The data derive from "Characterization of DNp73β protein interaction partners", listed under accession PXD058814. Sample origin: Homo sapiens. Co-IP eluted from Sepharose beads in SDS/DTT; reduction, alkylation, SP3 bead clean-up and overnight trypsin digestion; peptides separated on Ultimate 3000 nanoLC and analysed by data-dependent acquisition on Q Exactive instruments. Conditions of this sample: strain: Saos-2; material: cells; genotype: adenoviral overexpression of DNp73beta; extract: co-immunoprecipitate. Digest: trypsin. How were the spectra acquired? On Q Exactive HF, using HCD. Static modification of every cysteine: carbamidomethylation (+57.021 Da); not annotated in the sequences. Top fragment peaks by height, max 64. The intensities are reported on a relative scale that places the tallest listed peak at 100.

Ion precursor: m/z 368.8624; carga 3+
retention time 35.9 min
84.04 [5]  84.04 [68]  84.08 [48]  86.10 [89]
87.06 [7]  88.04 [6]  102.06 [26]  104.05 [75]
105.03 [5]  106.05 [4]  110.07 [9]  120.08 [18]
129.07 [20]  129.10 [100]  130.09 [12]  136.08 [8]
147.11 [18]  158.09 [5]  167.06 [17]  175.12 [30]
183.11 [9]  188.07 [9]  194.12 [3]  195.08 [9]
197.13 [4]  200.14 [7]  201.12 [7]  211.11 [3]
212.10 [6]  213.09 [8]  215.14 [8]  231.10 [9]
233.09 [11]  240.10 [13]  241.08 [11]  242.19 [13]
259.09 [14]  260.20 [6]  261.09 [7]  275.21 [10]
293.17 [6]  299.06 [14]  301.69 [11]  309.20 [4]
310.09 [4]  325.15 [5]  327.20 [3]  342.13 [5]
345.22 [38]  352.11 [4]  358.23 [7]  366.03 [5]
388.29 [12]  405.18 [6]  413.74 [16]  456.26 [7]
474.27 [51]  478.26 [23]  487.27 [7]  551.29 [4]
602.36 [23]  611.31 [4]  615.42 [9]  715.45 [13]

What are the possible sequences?
MEELKEGLR
Probability correct: 0.99

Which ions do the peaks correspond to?
84.04 Imm-E-H2O, 84.08 Imm-K-NH3, 86.10 Imm-L/I, 102.06 Imm-E, 104.05 Imm-M, 158.09 y1-NH3, 175.12 y1, 231.10 EE-CO internal, 233.09 a2, 241.08 EE-H2O internal, 242.19 LK internal, 259.09 EE internal, 261.09 b2, 293.17 y5-NH3(2+), 301.69 y5(2+), 345.22 y3, 358.23 y6(2+), 413.74 y7-H2O(2+), 456.26 y4-H2O, 474.27 y4, 478.26 y8-H2O(2+), 487.27 y8(2+), 602.36 y5, 715.45 y6

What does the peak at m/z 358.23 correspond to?
It is y6(2+) at m/z 358.23: the last 6 residues (LKEGLR), charge 2+.